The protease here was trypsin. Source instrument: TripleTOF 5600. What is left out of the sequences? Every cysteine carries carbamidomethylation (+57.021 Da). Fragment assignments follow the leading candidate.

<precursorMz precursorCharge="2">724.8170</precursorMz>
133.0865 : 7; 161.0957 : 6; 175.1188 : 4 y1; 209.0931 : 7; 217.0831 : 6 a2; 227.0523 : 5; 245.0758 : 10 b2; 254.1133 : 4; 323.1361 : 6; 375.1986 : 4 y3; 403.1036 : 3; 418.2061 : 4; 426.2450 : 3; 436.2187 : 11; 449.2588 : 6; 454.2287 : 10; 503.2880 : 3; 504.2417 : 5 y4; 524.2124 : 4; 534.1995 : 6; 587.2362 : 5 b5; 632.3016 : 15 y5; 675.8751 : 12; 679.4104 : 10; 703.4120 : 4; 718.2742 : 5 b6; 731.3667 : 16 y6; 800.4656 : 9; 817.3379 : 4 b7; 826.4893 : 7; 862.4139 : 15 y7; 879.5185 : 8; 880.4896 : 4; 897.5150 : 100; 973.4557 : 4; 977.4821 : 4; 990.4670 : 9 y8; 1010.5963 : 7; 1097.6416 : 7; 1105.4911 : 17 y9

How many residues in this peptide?
12 residues long.

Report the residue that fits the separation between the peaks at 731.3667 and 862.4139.
The residue matching the gap of 131.0472 is methionine (M), residue mass 131.0405.

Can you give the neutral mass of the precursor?
1447.619 Da [(m/z − 1.00728) × 2].

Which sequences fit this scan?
{"DEVDQMVQEAER": "99%"}

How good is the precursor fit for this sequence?
Calculated m/z 724.8197 implies an error of -3.8 ppm.

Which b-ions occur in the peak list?
b2, b5, b6 and b7.

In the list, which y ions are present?
y1, y3, y4, y5, y6, y7, y8 and y9.

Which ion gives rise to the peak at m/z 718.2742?
The m/z 718.2742 peak is b6, meaning the first 6 residues (DEVDQM), charge 1+.